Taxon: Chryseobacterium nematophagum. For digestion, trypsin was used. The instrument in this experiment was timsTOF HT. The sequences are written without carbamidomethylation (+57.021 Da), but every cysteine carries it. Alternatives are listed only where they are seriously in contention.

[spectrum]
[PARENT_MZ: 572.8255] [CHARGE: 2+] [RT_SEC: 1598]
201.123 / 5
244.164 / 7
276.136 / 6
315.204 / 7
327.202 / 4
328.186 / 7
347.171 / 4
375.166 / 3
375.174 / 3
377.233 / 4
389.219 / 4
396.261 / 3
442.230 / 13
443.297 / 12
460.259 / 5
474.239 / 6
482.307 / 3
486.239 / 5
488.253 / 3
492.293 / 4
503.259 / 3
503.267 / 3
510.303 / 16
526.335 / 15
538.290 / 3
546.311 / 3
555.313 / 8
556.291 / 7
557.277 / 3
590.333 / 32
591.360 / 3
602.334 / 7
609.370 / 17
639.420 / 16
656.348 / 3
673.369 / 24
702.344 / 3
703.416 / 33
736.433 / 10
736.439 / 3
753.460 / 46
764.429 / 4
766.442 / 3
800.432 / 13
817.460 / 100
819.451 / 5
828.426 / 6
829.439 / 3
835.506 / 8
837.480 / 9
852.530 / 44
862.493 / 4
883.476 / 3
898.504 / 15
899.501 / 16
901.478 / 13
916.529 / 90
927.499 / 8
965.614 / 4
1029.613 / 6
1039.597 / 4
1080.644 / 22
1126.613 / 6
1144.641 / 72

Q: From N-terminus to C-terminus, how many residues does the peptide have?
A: 10 residues.

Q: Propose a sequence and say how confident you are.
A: DIVNIM[Oxidation]KAPK 99%

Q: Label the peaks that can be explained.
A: 201.123 -> a2, 244.164 -> y2, 276.136 -> M[Oxidation]K internal, 315.204 -> y3, 327.202 -> IVN internal, 328.186 -> b3, 389.219 -> IM[Oxidation]K internal, 442.230 -> b4, 443.297 -> y4, 460.259 -> IM[Oxidation]KA internal, 474.239 -> VNIM[Oxidation] internal, 503.267 -> NIM[Oxidation]K internal, 526.335 -> y5-CH4SO, 538.290 -> b5-NH3, 555.313 -> b5, 590.333 -> y5, 639.420 -> y6-CH4SO, 702.344 -> b6, 703.416 -> y6, 753.460 -> y7-CH4SO, 766.442 -> b7-CH4SO, 800.432 -> y7-NH3, 817.460 -> y7, 837.480 -> b8-CH4SO, 852.530 -> y8-CH4SO, 883.476 -> b8-H2O, 899.501 -> y8-NH3, 901.478 -> b8, 916.529 -> y8, 965.614 -> y9-CH4SO, 1029.613 -> y9, 1144.641 -> precursor

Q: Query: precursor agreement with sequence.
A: Compared with the calculated m/z (572.8234), the error amounts to +3.7 ppm.

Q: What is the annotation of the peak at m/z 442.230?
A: The m/z 442.230 peak is b4, meaning the first 4 residues (DIVN), charge 1+.

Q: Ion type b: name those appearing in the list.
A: b3, b4, b5, b6 and b8.